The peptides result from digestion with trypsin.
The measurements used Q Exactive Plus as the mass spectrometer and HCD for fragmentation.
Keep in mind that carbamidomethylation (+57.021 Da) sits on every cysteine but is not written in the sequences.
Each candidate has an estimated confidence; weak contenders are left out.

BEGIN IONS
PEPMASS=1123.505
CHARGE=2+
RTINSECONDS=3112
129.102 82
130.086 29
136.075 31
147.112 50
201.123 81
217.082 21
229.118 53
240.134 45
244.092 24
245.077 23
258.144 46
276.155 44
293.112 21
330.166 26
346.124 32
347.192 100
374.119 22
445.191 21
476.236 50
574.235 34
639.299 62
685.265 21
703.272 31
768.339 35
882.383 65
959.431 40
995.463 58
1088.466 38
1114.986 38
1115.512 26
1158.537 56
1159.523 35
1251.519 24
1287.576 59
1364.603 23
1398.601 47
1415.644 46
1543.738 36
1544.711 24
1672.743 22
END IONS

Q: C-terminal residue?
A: The residue is lysine (K).

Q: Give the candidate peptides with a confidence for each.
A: DLTDEEKQEYLNEYEAEK (confident, 99%)

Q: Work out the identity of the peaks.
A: y3+ (347.19) | y1-H2O+ (129.10) | a2+ (201.12) | y7+ (882.38) | y5+ (639.30) | y10+ (1287.58) | y8+ (995.46) | y9+ (1158.54) | b2+ (229.12) | y4+ (476.24) | y1+ (147.11) | y11-NH3+ (1398.60) | y11+ (1415.64) | y2-H2O+ (258.14) | y2+ (276.16) | b8+ (959.43) | b9+ (1088.47) | precursor-NH3++ (1114.99) | y12+ (1543.74) | y6+ (768.34) | b5+ (574.24) | TDE internal (346.12) | immonium Y (136.08) | b6+ (703.27) | y1-NH3+ (130.09) | b3+ (330.17) | NE internal (244.09) | b10+ (1251.52) | b11+ (1364.60) | DE internal (245.08) | y13+ (1672.74) | DEE internal (374.12) | b6-H2O+ (685.27) | TD internal (217.08) | EY internal (293.11) | b4+ (445.19)

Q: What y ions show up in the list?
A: y1, y2, y3, y4, y5, y6, y7, y8, y9, y10, y11, y12 and y13.

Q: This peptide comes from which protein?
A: SWI/SNF-related matrix-associated actin-dependent regulator of chromatin subfamily E member 1 (SMARCE1, Q969G3), residues 106 to 123.

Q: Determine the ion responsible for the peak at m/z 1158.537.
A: That peak, m/z 1158.537, is y9+: the last 9 residues (YLNEYEAEK), charge 1+.